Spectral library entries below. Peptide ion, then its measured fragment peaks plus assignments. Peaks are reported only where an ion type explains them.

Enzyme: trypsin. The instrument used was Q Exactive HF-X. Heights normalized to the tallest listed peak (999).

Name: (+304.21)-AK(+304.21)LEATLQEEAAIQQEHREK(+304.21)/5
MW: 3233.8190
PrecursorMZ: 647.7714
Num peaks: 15
259.093 183 EE internal
437.265 226 y(4)^2
461.323 378 b(3)^2
525.844 632 b(4)^2
629.846 460 y(7)^2
659.421 227 b(7)-H2O^2
686.388 355 y(8)^2
732.456 517 b(8)^2
796.976 248 b(9)^2
886.469 331 y(12)^2
1121.719 999 b(5)
1204.757 951 b(6)-H2O
1335.846 330 b(7)
1442.803 647 y(9)
1513.841 629 y(10)
Confidence: 0.99

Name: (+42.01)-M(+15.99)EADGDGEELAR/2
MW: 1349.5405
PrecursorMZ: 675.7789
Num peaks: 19
162.059 106 a(1)
175.119 280 y(1)
190.053 999 b(1)
229.130 59 y(2)-NH3
246.156 135 y(2)
255.098 185 b(2)-CH4SO
288.083 47 DGD internal
298.103 85 EAD-H2O internal
316.114 53 EAD internal
319.096 238 b(2)
359.240 105 y(3)
488.284 225 y(4)
789.374 123 y(7)
846.397 632 y(8)
943.418 60 y(9)-H2O
961.421 487 y(9)
1032.461 263 y(10)
1143.492 117 y(11)-H2O
1161.503 380 y(11)
Confidence: 0.99

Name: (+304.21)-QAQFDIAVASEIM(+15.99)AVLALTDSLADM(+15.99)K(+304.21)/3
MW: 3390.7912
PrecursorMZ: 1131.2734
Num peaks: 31
219.080 70 M(+15.99)A internal
330.166 50 SEI internal
332.163 54 IM(+15.99)A internal
433.273 65 b(1)
451.320 160 y(1)
477.203 74 SEIM(+15.99) internal
504.306 51 b(2)
534.357 86 y(2)-CH4SO
598.355 151 y(2)
632.367 78 b(3)
649.384 111 y(3)-CH4SO
713.382 116 y(3)
720.420 118 y(4)-CH4SO
779.437 66 b(4)
784.420 149 y(4)
833.502 54 y(5)-CH4SO
894.464 264 b(5)
920.537 61 y(6)-CH4SO
1007.547 255 b(6)
1078.586 999 b(7)
1099.564 121 y(7)
1136.610 80 y(8)-CH4SO
1177.655 973 b(8)
1200.616 58 y(8)
1248.692 777 b(9)
1313.693 105 y(9)
1320.731 76 y(10)-CH4SO
1384.724 55 y(10)
1464.765 84 b(11)
1577.850 148 b(12)
1724.888 136 b(13)
Confidence: 0.99

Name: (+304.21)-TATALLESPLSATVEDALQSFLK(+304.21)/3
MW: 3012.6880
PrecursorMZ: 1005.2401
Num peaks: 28
183.149 73 PL-CO internal
211.144 56 PL internal
280.166 120 SPL-H2O internal
298.176 102 SPL internal
305.214 64 cleaved tag
385.209 33 SPLS internal
406.262 46 b(1)
451.320 580 y(1)
477.299 37 b(2)
564.405 456 y(2)
578.349 69 b(3)
649.384 314 b(4)
711.474 287 y(3)
762.469 612 b(5)
798.505 444 y(4)
875.553 556 b(6)
909.539 112 y(5)-NH3
926.564 235 y(5)
1039.647 144 y(6)
1073.617 316 b(8)-H2O
1091.628 999 b(8)
1110.683 43 y(7)
1170.670 64 b(9)-H2O
1225.711 106 y(8)
1301.766 204 b(10)
1354.756 121 y(9)
1542.871 76 b(13)-H2O
1560.882 47 b(13)
Confidence: 0.99